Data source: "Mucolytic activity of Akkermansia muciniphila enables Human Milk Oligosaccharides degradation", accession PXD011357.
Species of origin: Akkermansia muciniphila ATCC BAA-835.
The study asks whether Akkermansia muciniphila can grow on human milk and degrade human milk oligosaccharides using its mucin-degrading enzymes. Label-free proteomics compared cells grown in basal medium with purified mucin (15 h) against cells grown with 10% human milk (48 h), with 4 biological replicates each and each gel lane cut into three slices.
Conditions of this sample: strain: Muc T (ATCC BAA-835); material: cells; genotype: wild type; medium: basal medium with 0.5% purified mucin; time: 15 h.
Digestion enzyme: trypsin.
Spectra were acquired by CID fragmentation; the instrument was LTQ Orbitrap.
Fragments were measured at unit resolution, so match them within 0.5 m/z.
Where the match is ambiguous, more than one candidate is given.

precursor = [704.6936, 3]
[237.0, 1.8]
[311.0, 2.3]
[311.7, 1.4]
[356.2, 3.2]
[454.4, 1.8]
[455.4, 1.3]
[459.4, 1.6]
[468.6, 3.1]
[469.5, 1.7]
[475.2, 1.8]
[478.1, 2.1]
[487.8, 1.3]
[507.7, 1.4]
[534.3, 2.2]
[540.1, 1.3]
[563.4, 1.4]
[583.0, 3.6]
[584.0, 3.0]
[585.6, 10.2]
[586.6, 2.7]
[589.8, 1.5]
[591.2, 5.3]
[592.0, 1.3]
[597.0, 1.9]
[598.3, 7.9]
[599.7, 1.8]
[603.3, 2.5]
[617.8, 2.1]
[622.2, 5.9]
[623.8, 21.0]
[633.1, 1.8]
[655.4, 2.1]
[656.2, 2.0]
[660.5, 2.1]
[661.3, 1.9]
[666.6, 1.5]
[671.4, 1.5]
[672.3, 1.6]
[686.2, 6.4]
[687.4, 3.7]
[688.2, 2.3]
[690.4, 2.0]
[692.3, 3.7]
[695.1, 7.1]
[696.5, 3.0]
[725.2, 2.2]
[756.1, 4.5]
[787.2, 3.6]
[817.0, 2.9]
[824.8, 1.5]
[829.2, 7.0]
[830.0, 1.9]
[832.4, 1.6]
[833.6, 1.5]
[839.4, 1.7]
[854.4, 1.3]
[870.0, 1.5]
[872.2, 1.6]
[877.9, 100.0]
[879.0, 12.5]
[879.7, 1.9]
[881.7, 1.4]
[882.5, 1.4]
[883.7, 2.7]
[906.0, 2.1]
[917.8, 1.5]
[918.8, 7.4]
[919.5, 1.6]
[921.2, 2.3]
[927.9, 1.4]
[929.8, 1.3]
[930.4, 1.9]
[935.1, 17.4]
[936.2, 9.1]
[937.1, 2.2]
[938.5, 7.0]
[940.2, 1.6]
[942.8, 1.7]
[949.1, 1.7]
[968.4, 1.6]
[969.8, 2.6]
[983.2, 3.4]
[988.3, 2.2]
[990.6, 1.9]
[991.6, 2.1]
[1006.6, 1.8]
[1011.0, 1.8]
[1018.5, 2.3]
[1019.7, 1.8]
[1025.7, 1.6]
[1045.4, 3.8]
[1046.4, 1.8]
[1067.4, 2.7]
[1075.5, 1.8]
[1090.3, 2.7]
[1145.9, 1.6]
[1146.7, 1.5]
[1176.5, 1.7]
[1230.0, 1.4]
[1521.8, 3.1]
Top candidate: HVQIIPEIDMPGHSTYFK
How sure: strong, 90%
Alternative assignments: none in contention
Mods: none
Intensity explained: 8%
Bonds covered: 6 of 17
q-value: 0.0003
From protein: beta-N-acetylhexosaminidase (Amuc_1924, B2UNM1)
Measured neutral mass: 2111.059 Da
Order not shown by the fragments: H1-V2, Q3-I4, P6-D9, P11-F17
Annotation: 468.6 -> y8++; 478.1 -> b4; 534.3 -> y9++; 591.2 -> b5; 592.0 -> b5 iso1; 938.5 -> y16++; 983.2 -> b17++; 1045.4 -> b9; 1046.4 -> b9 iso1; 1067.4 -> y9